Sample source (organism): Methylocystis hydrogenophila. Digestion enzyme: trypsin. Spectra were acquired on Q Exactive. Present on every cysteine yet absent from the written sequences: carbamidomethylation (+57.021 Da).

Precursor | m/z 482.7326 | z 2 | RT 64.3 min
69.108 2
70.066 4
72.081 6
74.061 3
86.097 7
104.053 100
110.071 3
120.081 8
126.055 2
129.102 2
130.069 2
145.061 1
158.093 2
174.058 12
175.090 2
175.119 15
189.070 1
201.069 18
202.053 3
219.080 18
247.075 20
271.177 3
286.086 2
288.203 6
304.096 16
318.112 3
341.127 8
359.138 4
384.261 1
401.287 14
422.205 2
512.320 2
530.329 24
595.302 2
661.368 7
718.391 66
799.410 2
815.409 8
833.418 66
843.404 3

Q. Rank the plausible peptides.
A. MDGMELLR
Confidence: 99%
Competing matches: none in contention

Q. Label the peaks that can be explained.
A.
86.097 → L/I immonium
104.053 → M immonium
158.093 → y1-NH3
175.119 → y1
189.070 → int. GM
219.080 → a2
247.075 → b2
271.177 → y2-NH3
286.086 → b3-H2O
288.203 → y2
304.096 → b3
318.112 → int. GME
384.261 → y3-NH3
401.287 → y3
512.320 → y4-H2O
530.329 → y4
661.368 → y5
718.391 → y6
815.409 → y7-H2O
833.418 → y7

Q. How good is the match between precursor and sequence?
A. The theoretical value, m/z 482.7332, yields a relative error of -1.2 ppm.